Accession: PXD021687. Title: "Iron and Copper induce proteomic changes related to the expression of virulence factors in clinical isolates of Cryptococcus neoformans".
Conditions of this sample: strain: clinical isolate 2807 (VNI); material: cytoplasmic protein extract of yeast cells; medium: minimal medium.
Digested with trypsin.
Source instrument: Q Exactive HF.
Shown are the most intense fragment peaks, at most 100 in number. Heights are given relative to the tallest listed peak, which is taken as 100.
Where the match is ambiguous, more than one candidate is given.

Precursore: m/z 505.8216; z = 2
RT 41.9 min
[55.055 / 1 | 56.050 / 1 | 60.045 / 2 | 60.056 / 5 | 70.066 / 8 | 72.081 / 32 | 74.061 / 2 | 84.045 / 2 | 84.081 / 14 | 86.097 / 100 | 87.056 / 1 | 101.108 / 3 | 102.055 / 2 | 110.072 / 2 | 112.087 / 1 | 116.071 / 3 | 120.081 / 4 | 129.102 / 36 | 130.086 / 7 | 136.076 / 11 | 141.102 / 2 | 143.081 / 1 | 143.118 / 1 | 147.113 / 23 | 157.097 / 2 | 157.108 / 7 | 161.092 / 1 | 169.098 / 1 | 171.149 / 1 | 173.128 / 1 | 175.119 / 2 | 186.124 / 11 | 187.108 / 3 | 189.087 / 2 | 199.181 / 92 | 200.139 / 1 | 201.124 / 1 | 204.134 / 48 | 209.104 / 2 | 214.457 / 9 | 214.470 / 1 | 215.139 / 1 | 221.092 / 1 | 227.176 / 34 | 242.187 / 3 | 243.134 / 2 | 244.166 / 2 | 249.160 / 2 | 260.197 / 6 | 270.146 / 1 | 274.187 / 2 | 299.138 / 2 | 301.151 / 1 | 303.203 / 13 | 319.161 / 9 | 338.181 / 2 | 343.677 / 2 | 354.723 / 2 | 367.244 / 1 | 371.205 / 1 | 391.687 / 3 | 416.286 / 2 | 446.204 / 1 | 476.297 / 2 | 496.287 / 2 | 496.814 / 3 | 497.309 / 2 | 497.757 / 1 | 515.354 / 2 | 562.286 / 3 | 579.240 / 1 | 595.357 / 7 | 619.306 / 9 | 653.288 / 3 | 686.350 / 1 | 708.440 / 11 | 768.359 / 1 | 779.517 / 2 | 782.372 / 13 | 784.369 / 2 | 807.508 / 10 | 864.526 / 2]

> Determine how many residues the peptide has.
A total of 9 residues.

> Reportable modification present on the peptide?
No, nothing to report.

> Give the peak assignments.
70.066 [Imm-P], 72.081 [Imm-V], 84.045 [Imm-E-H2O], 84.081 [Imm-K-NH3], 86.097 [Imm-L/I], 101.108 [Imm-K], 102.055 [Imm-E], 112.087 [Imm-R-NH3], 129.102 [y1-H2O], 130.086 [y1-NH3], 147.113 [y1], 157.097 [int VG], 186.124 [y2-H2O], 187.108 [y2-NH3], 204.134 [y2], 215.139 [int IE-CO], 243.134 [int IE], 303.203 [y3], 354.723 [b6++], 367.244 [b3], 416.286 [y4], 496.287 [b4], 496.814 [parent-H2O++], 497.309 [parent-NH3++], 515.354 [y5], 595.357 [b5], 708.440 [b6], 779.517 [a7], 807.508 [b7], 864.526 [b8]

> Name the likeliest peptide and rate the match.
RPIEVLVGK - firm, 99%

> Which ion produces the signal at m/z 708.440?
mz=708.440; ion=b6; description=the first 6 residues (RPIEVL), charge 1+

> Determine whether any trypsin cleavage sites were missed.
Missed cleavages: none.

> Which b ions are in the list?
b3, b4, b5, b6, b7 and b8.